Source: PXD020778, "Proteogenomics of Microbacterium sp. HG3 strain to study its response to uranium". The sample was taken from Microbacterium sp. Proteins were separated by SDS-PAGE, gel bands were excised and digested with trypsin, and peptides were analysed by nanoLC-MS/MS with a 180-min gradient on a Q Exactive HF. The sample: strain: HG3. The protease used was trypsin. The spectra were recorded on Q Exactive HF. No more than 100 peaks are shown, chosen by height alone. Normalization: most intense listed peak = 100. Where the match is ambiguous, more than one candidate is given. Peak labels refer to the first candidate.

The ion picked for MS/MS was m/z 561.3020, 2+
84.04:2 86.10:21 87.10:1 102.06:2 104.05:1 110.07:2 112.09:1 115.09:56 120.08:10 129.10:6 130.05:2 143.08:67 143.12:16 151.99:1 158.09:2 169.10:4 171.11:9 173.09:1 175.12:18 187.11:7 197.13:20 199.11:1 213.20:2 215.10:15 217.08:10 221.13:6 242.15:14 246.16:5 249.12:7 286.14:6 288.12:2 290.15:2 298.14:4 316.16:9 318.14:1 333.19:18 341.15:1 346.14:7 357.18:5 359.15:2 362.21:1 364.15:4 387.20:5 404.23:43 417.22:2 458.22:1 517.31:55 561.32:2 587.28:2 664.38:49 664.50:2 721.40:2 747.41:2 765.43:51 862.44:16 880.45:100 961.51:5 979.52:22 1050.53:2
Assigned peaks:
- imm L/I, 86.10
- imm L/I iso1, 87.10
- imm R-NH3, 112.09
- a2, 115.09
- imm F, 120.08
- b2, 143.08
- AV-CO internal, 143.12
- y1-NH3, 158.09
- AV internal, 171.11
- y1, 175.12
- VD-CO internal, 187.11
- VD internal, 215.10
- DT internal, 217.08
- TF-CO internal, 221.13
- b3, 242.15
- y2, 246.16
- TF internal, 249.12
- AVD internal, 286.14
- y3, 333.19
- DTF-H2O internal, 346.14
- b4, 357.18
- TFL internal, 362.21
- DTF internal, 364.15
- y4-NH3, 387.20
- y4, 404.23
- b5, 458.22
- y5, 517.31
- y6, 664.38
- y7-H2O, 747.41
- y7, 765.43
- y8-H2O, 862.44
- y8, 880.45
- y9-H2O, 961.51
- y9, 979.52
Top hit: AAVDTFLASAR
Confidence: firm
Next best: none
Chemical formula: C49H80N14O16
Calculated monoisotopic mass: 1120.5877 Da
Error: +1.6 ppm
Share of listed intensity explained: 89%
Bonds covered: 9 of 10
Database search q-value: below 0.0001
Order not fixed by the main ion series: none